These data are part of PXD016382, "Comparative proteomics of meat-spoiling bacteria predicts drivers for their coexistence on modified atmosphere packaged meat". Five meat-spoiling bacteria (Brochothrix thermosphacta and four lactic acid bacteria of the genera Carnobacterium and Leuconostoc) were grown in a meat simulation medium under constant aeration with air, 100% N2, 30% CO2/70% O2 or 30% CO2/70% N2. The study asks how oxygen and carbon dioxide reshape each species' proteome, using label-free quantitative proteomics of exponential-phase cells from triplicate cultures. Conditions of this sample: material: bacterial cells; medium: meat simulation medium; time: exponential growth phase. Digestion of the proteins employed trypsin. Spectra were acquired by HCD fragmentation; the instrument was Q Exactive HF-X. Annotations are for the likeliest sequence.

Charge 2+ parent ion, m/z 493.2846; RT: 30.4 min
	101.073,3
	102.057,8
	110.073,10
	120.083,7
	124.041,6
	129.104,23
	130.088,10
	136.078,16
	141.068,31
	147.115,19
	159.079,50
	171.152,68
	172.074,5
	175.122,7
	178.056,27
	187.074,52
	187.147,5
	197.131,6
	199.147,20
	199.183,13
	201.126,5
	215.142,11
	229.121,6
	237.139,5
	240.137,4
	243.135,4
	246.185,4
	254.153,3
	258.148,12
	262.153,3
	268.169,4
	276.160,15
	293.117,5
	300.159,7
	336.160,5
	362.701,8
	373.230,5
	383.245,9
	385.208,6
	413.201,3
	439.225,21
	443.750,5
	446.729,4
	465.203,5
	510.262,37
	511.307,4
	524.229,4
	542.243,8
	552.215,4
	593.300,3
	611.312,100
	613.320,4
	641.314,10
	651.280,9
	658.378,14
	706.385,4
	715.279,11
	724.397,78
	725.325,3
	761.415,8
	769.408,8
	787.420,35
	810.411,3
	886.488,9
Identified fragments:
- 147.12: y1
- 246.19: y2
- 383.25: y3
- 511.31: y4
- 658.38: y5
- 787.42: y6
- 886.49: y7
- 443.75: y7^2
- 199.15: b2
- 129.10: y1-H2O
- 130.09: y1-NH3
- 769.41: y6-H2O
- 385.21: y6-H2O^2
- 171.15: a2
- 413.20: internal-FQH
- 542.24: internal-EFQH
- 101.07: Q immonium
- 102.06: E immonium
- 110.07: H immonium
- 120.08: F immonium
Top candidate: VVEFQHVK
Posterior probability: 0.99
PTMs: none; Calculated monoisotopic mass: 984.5393 Da; Mass error: +15.6 ppm; Matched intensity: 30%; Backbone bonds with an ion: 7 of 7; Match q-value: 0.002; Observed mass: 984.555 Da; Stretches of unproven order: none